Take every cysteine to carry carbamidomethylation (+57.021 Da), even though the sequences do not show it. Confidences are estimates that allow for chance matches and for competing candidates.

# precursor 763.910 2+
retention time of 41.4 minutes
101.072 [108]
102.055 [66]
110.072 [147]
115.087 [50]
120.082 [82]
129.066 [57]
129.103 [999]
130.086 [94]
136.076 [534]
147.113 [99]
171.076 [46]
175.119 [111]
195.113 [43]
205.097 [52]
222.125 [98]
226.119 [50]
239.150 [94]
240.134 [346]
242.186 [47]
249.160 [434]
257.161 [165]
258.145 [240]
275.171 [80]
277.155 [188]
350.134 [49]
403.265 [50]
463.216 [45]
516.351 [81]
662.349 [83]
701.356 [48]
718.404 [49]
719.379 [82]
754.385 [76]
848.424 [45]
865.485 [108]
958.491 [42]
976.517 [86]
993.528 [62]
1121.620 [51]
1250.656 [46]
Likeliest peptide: YLEKQFSDLKQK [very likely, 90%]
Molecular formula: C70H111N17O21; Calculated monoisotopic mass: 1525.8140 Da; Intensity explained: 73%; Backbone bonds with an ion: 9 of 11; Protein: Phosphopentomutase (PGM2, Q96G03); Location: 88-99; Order taken from the database: Y1-L2, S7-D8
Fragment assignments:
101.072 [108] Q immonium
102.055 [66] E immonium
110.072 [147] ?
115.087 [50] ?
120.082 [82] F immonium
129.066 [57] ?
129.103 [999] y1-18
130.086 [94] y1-17
136.076 [534] Y immonium
147.113 [99] y1
171.076 [46] ?
175.119 [111] ?
195.113 [43] ?
205.097 [52] ?
222.125 [98] ?
226.119 [50] ?
239.150 [94] ?
240.134 [346] ?
242.186 [47] internal-LK
249.160 [434] a2
257.161 [165] y2-18
258.145 [240] y2-17
275.171 [80] y2
277.155 [188] b2
350.134 [49] internal-FSD
403.265 [50] y3
463.216 [45] internal-FSDL
516.351 [81] y4
662.349 [83] b5
701.356 [48] ?
718.404 [49] y6
719.379 [82] ?
754.385 [76] ?
848.424 [45] ?
865.485 [108] y7
958.491 [42] ?
976.517 [86] y8-17
993.528 [62] y8
1121.620 [51] y9
1250.656 [46] y10

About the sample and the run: Organism of origin: Homo sapiens. The sample: material: peripheral blood mononuclear cells; treatment: untreated control; extract: cytoplasmic proteins; method: LC-MS/MS, Q Exactive. Proteolysis was carried out with trypsin. Fragmented using HCD.